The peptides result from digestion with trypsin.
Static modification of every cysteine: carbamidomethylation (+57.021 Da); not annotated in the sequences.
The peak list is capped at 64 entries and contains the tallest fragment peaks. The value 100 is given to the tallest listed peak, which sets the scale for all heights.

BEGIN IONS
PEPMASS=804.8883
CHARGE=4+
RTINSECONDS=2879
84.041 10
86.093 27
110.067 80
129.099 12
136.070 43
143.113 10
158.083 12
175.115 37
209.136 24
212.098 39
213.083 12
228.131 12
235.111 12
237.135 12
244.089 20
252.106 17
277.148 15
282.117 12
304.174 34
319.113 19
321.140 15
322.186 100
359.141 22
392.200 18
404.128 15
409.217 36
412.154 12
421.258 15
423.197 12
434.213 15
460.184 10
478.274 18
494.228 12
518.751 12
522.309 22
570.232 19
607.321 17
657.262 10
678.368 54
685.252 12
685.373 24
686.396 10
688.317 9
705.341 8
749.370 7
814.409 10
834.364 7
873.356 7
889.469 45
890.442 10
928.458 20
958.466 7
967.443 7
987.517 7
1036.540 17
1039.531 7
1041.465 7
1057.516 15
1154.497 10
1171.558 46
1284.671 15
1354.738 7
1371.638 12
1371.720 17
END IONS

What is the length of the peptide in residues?
A total of 28 residues.

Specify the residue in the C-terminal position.
Arginine, written R.

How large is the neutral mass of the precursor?
3215.524 Da, calculated as (m/z − 1.00728) × 4.

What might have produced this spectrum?
ALHVGEAPNM(ox)IVCWGGHSINENEYLYAR [99%]

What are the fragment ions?
y1 175.12
int YA 235.11
int HV 237.14
int GHS 282.12
b6 2+ 304.17
b3 322.19
int PNM(ox) 359.14
y3-NH3 392.20
y3 409.22
b4 421.26
int HVGE 423.20
b5 478.27
b10 2+ 518.75
y4 522.31
b6 607.32
b7 678.37
y5 685.37
y6 814.41
b9 889.47
y7 928.46
b18-NH3 2+ 958.47
y8-H2O 1039.53
y8 1057.52
y9-NH3 1154.50
y9 1171.56
y10 1284.67
y11 1371.64

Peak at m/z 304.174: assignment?
Ion b6 2+ is the peak at m/z 304.174: the first 6 residues (ALHVGE), charge 2+.

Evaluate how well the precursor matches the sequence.
From the calculated m/z, 804.8802, an error of +10.1 ppm follows.